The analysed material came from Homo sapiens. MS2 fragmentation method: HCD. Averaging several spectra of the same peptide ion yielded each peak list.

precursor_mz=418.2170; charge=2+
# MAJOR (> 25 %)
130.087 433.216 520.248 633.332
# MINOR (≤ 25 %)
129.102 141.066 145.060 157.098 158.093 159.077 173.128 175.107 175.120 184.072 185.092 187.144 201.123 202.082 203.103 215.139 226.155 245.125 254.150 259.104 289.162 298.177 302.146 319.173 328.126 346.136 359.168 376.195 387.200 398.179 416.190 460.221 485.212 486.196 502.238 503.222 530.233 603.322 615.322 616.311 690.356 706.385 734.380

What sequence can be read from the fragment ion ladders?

The 2+ precursor ion, m/z 418.2170, has neutral mass 834.419 Da.

The y series is read from the C-terminus and starts from water plus a proton (19.018):
y1 175.120: +156.102 = R
y3 319.173: +144.053 = a gap consistent with G + S
y4 376.195: +57.022 = G
y5 433.216: +57.021 = G
y6 520.248: +87.032 = S
y7 633.332: +113.084 = L/I
y8 734.380: +101.048 = T
Taking the last y ion from MH+ leaves 101.05 = T

Partial sequence: TTLSGG[144.053]R. Each L may be isoleucine.

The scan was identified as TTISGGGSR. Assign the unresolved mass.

144.053: GS, 144.053 by calculation
The whole peptide comes to 834.420 Da, against 834.419 measured.

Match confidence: almost certain, 99%
Matched peaks: y1 at 175.120, y3 at 319.173, y4 at 376.195, y5 at 433.216, y6 at 520.248, y7 at 633.332, y8 at 734.380, b2 at 203.103, y1-NH3 at 158.093, y2-NH3 at 245.125, y3-NH3 at 302.146, y4-NH3 at 359.168, y5-NH3 at 416.190, y6-H2O at 502.238, y6-NH3 at 503.222, y7-H2O at 615.322, y7-NH3 at 616.311, b2-H2O at 185.092, b3-H2O at 298.177, a2 at 175.107, internal-SG at 145.060, internal-IS-CO at 173.128, internal-SGG-H2O at 184.072, internal-TI-CO at 187.144, internal-IS at 201.123, internal-SGG at 202.082, internal-TI at 215.139, internal-SGGG at 259.104